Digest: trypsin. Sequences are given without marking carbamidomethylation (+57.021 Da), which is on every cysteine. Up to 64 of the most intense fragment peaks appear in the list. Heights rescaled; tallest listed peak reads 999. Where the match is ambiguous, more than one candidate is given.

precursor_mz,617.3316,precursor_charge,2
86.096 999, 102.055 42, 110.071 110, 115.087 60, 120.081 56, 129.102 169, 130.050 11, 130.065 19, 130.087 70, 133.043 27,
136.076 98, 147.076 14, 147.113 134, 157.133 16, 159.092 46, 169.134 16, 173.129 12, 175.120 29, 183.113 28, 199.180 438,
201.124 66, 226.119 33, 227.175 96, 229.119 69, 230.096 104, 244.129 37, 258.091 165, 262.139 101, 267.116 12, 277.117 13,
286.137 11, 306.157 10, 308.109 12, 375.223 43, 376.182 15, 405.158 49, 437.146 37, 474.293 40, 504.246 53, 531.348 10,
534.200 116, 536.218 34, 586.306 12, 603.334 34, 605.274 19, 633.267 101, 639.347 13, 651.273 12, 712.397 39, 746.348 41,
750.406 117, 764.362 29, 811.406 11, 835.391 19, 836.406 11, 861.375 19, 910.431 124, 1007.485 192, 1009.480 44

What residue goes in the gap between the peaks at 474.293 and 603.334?
The peaks are 129.041 apart, matching glutamate (E) with residue mass 129.043.

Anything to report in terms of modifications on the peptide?
Nope.

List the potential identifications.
{"ILPCFEVLDK": "very high"}

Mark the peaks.
147.113 [y1], 262.139 [y2], 375.223 [y3], 474.293 [y4], 603.334 [y5], 750.406 [y6], 910.431 [y7], 1007.485 [y8], 504.246 [y8++], 227.175 [b2], 129.102 [y1-H2O], 130.087 [y1-NH3], 244.129 [y2-H2O], 586.306 [y5-NH3], 199.180 [a2], 201.124 [int EV-CO], 229.119 [int EV], 230.096 [int PC-CO], 258.091 [int PC], 277.117 [int FE], 308.109 [int CF], 405.158 [int PCF], 437.146 [int CFE], 534.200 [int PCFE], 536.218 [int CFEV], 633.267 [int PCFEV], 746.348 [int PCFEVL], 86.096 [immonium L/I], 102.055 [immonium E], 120.081 [immonium F], 133.043 [immonium C(cam)]

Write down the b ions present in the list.
b2.